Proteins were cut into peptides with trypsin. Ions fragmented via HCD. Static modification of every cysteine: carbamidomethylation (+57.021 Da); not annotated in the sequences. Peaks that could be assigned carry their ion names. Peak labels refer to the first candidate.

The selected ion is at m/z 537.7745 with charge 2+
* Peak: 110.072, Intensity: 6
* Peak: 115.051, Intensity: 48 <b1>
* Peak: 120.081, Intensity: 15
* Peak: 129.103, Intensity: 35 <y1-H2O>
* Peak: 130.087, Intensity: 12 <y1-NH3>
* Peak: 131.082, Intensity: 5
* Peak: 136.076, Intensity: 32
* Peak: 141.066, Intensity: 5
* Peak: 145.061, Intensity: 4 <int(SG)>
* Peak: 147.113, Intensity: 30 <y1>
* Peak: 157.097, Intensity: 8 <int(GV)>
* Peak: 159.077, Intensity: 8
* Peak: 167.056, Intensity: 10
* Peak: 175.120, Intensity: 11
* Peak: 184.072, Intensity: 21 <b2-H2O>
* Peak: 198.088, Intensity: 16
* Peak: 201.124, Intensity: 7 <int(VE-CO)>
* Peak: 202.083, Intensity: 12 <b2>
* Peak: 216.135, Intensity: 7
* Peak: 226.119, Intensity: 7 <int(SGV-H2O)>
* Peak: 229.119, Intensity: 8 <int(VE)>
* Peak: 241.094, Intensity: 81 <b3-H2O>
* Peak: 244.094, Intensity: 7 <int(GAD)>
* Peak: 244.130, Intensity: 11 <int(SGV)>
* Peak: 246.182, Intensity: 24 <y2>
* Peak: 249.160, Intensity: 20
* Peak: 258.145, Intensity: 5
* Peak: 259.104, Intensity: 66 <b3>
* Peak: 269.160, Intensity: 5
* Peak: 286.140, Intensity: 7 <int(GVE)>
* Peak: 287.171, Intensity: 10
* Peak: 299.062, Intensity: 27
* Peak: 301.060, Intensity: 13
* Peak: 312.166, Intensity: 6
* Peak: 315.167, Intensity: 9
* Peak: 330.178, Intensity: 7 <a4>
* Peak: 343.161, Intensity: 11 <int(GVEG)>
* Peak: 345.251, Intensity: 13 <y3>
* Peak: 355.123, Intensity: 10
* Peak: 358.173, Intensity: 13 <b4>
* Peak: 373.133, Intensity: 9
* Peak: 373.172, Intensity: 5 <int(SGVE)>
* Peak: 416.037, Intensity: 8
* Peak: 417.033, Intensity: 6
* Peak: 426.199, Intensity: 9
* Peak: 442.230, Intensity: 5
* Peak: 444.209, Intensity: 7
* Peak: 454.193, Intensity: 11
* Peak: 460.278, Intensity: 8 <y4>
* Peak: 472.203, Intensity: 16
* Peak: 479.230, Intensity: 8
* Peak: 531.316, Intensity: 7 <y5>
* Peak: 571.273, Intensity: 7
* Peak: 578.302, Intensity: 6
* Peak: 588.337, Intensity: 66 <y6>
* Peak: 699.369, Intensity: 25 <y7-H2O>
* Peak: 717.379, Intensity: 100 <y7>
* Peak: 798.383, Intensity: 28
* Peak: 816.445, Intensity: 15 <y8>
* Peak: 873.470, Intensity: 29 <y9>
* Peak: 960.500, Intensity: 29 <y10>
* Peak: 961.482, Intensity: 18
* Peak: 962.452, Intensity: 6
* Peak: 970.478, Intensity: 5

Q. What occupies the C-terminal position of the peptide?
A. K = lysine.

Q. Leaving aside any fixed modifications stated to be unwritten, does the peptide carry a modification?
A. Yes. Modification entry: carbamylation on the N-terminus.

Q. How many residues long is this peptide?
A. A total of 11 residues.

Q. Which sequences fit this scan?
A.
1. (+43.01)-ASGVEGADVVK (confidence 0.99)

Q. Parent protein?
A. Hexokinase-1 (HK1, P19367), residues 177 to 187.

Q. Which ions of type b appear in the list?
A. b1, b2, b3 and b4.

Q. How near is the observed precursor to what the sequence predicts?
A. Calc. m/z 537.7749, error -0.8 ppm.

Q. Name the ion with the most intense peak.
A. m/z 717.379 represents y7, namely the last 7 residues (EGADVVK), charge 1+.